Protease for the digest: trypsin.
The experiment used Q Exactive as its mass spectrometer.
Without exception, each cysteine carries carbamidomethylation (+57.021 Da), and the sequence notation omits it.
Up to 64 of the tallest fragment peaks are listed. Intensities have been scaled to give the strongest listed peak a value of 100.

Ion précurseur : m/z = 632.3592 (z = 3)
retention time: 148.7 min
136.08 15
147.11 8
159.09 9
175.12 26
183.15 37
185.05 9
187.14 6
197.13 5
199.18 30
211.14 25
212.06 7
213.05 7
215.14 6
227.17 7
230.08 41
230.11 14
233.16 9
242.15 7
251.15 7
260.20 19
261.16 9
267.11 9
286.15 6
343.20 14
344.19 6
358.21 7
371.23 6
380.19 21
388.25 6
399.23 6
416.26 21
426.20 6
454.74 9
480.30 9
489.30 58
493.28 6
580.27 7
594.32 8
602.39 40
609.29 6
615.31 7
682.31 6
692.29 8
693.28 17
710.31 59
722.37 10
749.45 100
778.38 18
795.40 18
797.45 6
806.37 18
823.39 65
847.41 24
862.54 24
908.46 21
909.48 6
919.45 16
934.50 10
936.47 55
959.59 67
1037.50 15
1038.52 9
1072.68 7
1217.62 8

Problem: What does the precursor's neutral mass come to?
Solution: Result 1894.056 Da; calc: (m/z − 1.00728) × 3.

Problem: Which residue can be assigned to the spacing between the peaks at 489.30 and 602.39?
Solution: That is a gap of 113.09, so it matches leucine or isoleucine (L/I) (residue mass 113.08).

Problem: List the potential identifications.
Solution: DNTIEHLLPLFLTQLK
Confidence in the match: high, 99%

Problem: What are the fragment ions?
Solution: 147.11 [y1]; 260.20 [y2]; 388.25 [y3]; 489.30 [y4]; 602.39 [y5]; 749.45 [y6]; 862.54 [y7]; 959.59 [y8]; 480.30 [y8++]; 1072.68 [y9]; 230.08 [b2]; 710.31 [b6]; 823.39 [b7]; 936.47 [b8]; 371.23 [y3-NH3]; 212.06 [b2-H2O]; 213.05 [b2-NH3]; 426.20 [b4-H2O]; 692.29 [b6-H2O]; 693.28 [b6-NH3]; 806.37 [b7-NH3]; 919.45 [b8-NH3]; 795.40 [a7]; 183.15 [internal LP-CO]; 187.14 [internal TI-CO]; 197.13 [internal TI-H2O]; 199.18 [internal LL-CO]; 211.14 [internal LP]; 215.14 [internal TI]; 227.17 [internal LL]; 230.11 [internal TQ]; 233.16 [internal LF-CO]; 242.15 [internal QL]; 251.15 [internal HL]; 261.16 [internal LF]; 267.11 [internal EH]; 343.20 [internal LTQ]; 358.21 [internal PLF]; 380.19 [internal IEH]; 493.28 [internal IEHL]

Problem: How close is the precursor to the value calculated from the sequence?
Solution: -0.3 ppm, based on a calculated m/z of 632.3594.

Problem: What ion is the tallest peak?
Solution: That's y6 at m/z 749.45, in other words the last 6 residues (FLTQLK), charge 1+.

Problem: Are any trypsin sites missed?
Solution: No missed sites.

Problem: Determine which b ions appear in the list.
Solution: b2, b6, b7 and b8.